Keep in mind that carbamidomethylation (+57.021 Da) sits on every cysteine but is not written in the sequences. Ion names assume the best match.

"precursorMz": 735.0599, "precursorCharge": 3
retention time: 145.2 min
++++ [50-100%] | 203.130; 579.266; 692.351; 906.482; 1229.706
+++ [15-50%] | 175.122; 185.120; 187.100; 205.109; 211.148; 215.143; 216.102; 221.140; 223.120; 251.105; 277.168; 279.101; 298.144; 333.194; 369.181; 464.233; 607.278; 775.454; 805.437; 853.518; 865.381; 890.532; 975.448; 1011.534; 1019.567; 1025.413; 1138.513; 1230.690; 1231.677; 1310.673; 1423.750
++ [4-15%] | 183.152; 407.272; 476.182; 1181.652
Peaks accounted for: y7 (865.381) | y8 +C (1025.413) | b7 (853.518)
Candidates, best first:
* DVLK[+43.0058]QLILVLCSEENMQK (prob. 0.30)

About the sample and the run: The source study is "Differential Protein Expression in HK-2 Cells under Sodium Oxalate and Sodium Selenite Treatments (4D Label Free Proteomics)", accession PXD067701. Sample origin: Homo sapiens. Experimental condition: strain: HK-2; material: cells. The digest was prepared with trypsin. MS/MS on Q Exactive, fragmentation by HCD.